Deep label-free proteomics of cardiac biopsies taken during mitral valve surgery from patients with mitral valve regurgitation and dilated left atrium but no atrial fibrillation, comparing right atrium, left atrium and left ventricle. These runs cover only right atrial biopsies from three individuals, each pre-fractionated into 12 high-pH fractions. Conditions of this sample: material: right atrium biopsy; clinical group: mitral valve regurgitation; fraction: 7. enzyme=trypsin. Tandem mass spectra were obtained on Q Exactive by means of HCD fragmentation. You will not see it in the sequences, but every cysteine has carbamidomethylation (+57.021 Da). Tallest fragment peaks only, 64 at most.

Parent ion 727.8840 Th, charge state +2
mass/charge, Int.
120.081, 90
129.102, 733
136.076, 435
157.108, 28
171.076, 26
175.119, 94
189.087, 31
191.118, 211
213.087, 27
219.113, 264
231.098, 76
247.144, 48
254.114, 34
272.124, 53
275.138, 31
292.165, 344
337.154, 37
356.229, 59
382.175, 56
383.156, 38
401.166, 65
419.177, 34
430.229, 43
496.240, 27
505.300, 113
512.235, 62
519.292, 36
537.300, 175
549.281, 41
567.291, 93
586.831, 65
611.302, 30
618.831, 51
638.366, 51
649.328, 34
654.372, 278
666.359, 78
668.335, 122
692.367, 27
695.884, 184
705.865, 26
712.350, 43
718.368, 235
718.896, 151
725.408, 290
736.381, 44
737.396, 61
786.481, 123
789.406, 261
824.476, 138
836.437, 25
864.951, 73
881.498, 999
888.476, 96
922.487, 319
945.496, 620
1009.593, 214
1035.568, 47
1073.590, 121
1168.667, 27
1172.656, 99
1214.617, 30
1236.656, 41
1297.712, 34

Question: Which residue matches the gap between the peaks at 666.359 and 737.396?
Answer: Gap of 71.037 observed, consistent with residue mass 71.037 for alanine (A).

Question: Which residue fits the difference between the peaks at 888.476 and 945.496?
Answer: Here the gap is 57.020, a match for glycine (G) with its residue mass of 57.021.

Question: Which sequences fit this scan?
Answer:
1) AFYKGVAPLWM(ox)R [99%]

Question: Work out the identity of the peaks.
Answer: y1 = 175.12, y5 = 718.37, y6 = 789.41, y7 = 888.48, y8 = 945.50, y9 = 1073.59, y9^2 = 537.30, y10 = 1236.66, y10^2 = 618.83, y11^2 = 692.37, b2 = 219.11, b3 = 382.18, b5 = 567.29, b6 = 666.36, b7 = 737.40, y1-H2O = 157.11, y5-CH4SO = 654.37, y6-CH4SO = 725.41, y7-CH4SO = 824.48, y8-CH4SO = 881.50, y9-CH4SO = 1009.59, y9-CH4SO^2 = 505.30, y10-CH4SO = 1172.66, y10-CH4SO^2 = 586.83, b5-H2O = 549.28, b6-NH3 = 649.33, a2 = 191.12, a6 = 638.37, prec-CH4SO^2 = 695.88, int KGVA = 356.23, Imm-F = 120.08, Imm-Y = 136.08
Probably mixed in: REAPVDVLTQIGR, 2+, precursor 727.41. Ions: b6 = 668.34, y7 = 786.48, y11 = 1168.67, y12 = 1297.71